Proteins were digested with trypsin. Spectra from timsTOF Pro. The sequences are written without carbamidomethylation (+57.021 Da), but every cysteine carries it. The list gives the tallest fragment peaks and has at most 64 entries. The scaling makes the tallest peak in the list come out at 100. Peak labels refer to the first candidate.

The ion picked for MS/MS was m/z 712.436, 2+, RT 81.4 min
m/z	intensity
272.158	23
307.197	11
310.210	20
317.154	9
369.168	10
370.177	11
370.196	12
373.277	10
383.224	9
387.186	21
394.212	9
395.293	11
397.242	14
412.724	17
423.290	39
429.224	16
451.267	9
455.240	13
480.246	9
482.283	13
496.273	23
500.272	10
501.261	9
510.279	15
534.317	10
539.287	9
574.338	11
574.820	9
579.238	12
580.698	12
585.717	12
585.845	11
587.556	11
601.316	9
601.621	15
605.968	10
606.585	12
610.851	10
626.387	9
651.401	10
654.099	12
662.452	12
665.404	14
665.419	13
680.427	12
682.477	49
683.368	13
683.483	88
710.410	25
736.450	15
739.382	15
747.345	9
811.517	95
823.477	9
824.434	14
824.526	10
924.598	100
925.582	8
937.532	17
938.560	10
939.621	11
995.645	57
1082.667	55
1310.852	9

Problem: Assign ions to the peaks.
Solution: int(LSA) = 272.158 | int(PVL) = 310.210 | y3 = 373.277 | int(PVLL) = 423.290 | b4 = 429.224 | b5 = 500.272 | y6 = 682.477 | y7 = 811.517 | y8 = 924.598 | y9 = 995.645 | y10 = 1082.667

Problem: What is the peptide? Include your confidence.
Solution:
1. LDLSALEPVLLIK (confidence 0.99)

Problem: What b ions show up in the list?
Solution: b4 and b5.

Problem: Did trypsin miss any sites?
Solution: None present.

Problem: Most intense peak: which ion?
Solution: At m/z 924.598: y8, corresponding to the last 8 residues (LEPVLLIK), charge 1+.